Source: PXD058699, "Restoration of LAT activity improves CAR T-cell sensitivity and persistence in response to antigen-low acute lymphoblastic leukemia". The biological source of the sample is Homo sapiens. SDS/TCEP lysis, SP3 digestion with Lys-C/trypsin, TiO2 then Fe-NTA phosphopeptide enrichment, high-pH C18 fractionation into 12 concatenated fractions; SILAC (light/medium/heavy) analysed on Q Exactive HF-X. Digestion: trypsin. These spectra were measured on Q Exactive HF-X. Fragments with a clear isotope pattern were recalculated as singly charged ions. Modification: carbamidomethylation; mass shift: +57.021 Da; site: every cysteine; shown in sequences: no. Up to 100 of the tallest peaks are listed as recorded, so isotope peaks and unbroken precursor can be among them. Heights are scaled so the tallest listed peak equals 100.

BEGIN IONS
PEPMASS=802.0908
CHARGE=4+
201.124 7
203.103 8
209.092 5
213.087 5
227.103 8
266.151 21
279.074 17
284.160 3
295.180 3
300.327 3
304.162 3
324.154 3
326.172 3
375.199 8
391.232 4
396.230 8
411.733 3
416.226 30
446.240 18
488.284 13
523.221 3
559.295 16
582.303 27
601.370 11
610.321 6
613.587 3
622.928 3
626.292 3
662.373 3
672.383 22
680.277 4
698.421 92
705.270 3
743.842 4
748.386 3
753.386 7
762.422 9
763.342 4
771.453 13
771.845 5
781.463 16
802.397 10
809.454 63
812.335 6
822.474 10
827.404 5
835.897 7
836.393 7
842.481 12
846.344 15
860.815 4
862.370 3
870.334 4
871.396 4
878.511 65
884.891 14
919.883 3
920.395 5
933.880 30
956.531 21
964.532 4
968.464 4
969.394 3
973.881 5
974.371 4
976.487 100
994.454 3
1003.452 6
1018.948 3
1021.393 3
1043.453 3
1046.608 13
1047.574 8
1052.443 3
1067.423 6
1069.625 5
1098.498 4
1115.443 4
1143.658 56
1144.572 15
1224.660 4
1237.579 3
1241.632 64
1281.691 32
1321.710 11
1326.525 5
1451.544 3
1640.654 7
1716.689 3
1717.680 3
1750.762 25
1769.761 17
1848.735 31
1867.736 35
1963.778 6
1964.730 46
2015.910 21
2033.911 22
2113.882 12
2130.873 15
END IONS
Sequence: SATRPS(ph)PS(ph)PERSS(ph)TGPEPPAPT(ph)PLLAER [doubtful, 35%]; else SATRPS(ph)PS(ph)PERSST(ph)GPEPPAPT(ph)PLLAER [doubtful, 35%]; else SATRPS(ph)PS(ph)PERS(ph)STGPEPPAPT(ph)PLLAER [doubtful, 15%]
The doubt is over which residue is modified.
Protein's organism: Homo sapiens | Observed mass: 3204.334 Da
Identified fragments (first sequence): y8 = 976.487; y6 = 698.421; y8-98 = 878.511; y11 = 1241.632; y11-98 = 1143.658; b17 = 1964.730; b17-98^2 = 933.880; b4 = 416.226; b6-98 = 582.303; int. PPA = 266.151; int. PT(ph) = 279.074; y7-98 = 781.463; y10 = 1144.572; y10-98 = 1046.608; y4 = 488.284; y5 = 601.370; y3 = 375.199; int. PE = 227.103; b15-98 = 1640.654; int. PE-18 = 209.092; b11 = 1326.525; b20^2 = 1115.443; y7-98^2 = 391.232; b15-18^2 = 860.815; b6 = 680.277; int. PEP = 324.154; y2 = 304.162